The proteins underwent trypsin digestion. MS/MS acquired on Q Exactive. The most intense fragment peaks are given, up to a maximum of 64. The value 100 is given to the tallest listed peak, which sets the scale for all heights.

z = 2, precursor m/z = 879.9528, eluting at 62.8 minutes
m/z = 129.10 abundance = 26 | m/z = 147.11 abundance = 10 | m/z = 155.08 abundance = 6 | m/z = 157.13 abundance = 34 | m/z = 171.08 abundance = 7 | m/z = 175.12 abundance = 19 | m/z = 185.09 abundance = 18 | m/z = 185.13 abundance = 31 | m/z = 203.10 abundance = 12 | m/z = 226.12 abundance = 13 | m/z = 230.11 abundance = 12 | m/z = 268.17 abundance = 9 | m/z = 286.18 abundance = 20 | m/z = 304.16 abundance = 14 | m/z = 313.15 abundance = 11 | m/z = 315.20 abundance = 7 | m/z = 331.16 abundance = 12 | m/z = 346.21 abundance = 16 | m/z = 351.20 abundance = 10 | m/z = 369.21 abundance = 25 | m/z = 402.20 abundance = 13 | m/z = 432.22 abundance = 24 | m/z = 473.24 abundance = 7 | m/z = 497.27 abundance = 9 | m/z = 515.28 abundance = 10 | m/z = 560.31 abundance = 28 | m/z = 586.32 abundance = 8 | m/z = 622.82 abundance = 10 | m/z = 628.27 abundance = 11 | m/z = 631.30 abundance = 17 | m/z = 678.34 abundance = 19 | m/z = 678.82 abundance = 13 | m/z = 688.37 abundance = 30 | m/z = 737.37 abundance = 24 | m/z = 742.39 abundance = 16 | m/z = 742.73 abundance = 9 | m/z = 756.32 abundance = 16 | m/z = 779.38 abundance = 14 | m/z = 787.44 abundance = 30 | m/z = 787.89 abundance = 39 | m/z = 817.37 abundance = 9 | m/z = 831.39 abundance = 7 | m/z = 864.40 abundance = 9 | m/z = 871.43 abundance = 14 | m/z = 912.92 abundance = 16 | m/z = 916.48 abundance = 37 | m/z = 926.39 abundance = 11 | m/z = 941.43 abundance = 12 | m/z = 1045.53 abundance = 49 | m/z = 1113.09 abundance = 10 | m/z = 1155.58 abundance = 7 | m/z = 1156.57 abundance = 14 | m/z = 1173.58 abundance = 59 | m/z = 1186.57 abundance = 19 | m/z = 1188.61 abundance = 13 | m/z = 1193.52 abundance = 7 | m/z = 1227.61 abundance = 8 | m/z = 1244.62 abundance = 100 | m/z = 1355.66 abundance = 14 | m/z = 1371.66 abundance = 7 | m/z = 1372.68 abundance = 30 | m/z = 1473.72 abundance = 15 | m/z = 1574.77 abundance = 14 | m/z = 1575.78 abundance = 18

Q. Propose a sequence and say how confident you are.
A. AITTQAQEEVQKQER
Chance of being right: 99%
Could also be: none found

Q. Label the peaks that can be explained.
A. 157.13 (a2), 175.12 (y1), 185.09 (internal TT-18), 185.13 (b2), 203.10 (internal TT), 230.11 (internal TQ), 268.17 (b3-18), 286.18 (b3), 304.16 (y2), 313.15 (internal TTQ-18), 331.16 (internal TTQ), 369.21 (b4-18), 402.20 (internal TTQA), 432.22 (y3), 497.27 (b5-18), 515.28 (b5), 560.31 (y4), 586.32 (b6), 622.82 (y10(2+)), 678.34 (y11-17(2+)), 688.37 (y5), 737.37 (y12(2+)), 779.38 (y13-17(2+)), 787.44 (y6), 787.89 (y13(2+)), 871.43 (p-17(2+)), 916.48 (y7), 1045.53 (y8), 1155.58 (y9-18), 1156.57 (y9-17), 1173.58 (y9), 1227.61 (y10-17), 1244.62 (y10), 1355.66 (y11-17), 1372.68 (y11), 1473.72 (y12), 1574.77 (y13), 1575.78 (y13 isotope)

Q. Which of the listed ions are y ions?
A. y1, y2, y3, y4, y5, y6, y7, y8, y9, y10, y11, y12 and y13.

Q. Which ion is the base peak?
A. The peak at m/z 1244.62 is the ion y10, which here means the last 10 residues (AQEEVQKQER), charge 1+.

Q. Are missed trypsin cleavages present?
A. Count: 1. Location: after K12.